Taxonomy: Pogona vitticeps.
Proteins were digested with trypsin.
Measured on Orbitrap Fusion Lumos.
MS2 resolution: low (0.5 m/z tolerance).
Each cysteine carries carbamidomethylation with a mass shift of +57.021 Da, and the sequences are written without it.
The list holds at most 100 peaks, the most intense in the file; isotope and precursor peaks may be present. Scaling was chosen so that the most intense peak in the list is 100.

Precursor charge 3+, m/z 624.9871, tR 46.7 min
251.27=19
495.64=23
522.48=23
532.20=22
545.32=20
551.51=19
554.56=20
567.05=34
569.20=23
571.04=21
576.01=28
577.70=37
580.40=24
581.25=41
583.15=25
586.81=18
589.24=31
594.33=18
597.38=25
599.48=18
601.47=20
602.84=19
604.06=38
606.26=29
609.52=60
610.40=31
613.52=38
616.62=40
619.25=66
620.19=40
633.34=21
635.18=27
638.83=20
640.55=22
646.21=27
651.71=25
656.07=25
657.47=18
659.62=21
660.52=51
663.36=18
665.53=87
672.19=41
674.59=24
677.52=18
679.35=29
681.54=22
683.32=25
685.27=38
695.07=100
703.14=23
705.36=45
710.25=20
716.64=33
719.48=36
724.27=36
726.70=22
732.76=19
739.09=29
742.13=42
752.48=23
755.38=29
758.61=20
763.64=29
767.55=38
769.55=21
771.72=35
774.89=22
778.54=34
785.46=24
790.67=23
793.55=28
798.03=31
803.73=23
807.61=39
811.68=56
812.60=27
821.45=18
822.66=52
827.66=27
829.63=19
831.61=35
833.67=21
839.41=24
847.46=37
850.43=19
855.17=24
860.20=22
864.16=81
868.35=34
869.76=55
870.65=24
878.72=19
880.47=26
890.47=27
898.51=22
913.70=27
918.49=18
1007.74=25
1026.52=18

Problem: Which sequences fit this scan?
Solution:
* HLNDETTSKQIKSMLQ (99%)

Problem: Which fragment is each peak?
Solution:
y5	606.26
y6 +I	719.48
y7 +Q	847.46
y9^2 +SK	532.20
b2 +HL	251.27
b5 +NDE	609.52
b8 +TTS	898.51
b9 +K	1026.52
b13^2	742.13
b14^2 +M	807.61
b15^2 +L	864.16
y7-H2O	829.63
precursor-H2O^3	619.25
b5 13C	610.40